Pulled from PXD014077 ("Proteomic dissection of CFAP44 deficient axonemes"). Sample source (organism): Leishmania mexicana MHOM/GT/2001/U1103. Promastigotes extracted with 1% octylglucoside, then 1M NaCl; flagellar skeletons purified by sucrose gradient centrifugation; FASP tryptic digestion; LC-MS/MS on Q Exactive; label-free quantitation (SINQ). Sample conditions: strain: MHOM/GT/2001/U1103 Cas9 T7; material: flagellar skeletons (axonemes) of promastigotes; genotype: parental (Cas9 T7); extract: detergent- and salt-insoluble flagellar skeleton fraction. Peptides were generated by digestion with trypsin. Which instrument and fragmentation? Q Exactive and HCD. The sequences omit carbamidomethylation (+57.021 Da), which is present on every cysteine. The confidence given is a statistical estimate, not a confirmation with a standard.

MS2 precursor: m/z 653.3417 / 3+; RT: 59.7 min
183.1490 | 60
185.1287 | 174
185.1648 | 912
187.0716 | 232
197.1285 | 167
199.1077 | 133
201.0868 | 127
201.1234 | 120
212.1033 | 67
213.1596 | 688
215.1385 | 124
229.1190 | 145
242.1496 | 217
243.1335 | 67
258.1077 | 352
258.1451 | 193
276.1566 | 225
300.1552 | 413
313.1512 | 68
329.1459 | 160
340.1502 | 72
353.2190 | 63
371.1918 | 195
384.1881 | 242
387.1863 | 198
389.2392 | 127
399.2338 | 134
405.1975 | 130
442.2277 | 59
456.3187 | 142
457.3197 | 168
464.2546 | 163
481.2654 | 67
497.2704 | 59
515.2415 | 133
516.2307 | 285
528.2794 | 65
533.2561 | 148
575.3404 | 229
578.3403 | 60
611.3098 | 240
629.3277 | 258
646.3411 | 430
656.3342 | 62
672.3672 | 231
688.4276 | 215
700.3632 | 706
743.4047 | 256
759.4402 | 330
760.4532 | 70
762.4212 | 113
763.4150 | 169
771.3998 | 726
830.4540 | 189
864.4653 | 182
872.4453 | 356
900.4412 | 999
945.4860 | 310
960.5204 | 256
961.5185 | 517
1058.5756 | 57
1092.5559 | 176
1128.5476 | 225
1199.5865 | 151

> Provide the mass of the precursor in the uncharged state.
1957.003 Da [(m/z − 1.00728) × 3].

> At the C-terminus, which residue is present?
Lysine [K].

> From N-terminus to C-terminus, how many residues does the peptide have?
Peptide length = 17 residues.

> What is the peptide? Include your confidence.
* RLEETAAELDALLQEEK 99%

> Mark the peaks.
185.1287	AL internal
187.0716	DA internal
201.0868	AE internal
201.1234	LD-CO internal
215.1385	LE-CO internal
229.1190	LD internal
242.1496	LQ internal
243.1335	LE internal
258.1077	QE internal
258.1451	y2-H2O
276.1566	y2
300.1552	LDA internal
371.1918	LQE internal
387.1863	y3-H2O
399.2338	b3
405.1975	y3
515.2415	y4-H2O
516.2307	y4-NH3
528.2794	b4
533.2561	y4
611.3098	b5-H2O
629.3277	b5
646.3411	y5
656.3342	y12-H2O++
672.3672	a6
700.3632	b6
743.4047	a7
771.3998	b7
830.4540	y7
872.4453	a8
900.4412	b8
945.4860	y8
1058.5756	y9
1128.5476	b10
1199.5865	b11

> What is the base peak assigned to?
That peak, m/z 900.4412, is b8: the first 8 residues (RLEETAAE), charge 1+.

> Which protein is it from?
ADP-ribosylation factor-like protein 3 (LMXM_08_29_0880, E9ALY6), residues 98 to 114.

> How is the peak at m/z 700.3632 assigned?
mz=700.3632; ion=b6; description=the first 6 residues (RLEETA), charge 1+

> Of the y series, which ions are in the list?
y2, y3, y4, y5, y7, y8 and y9.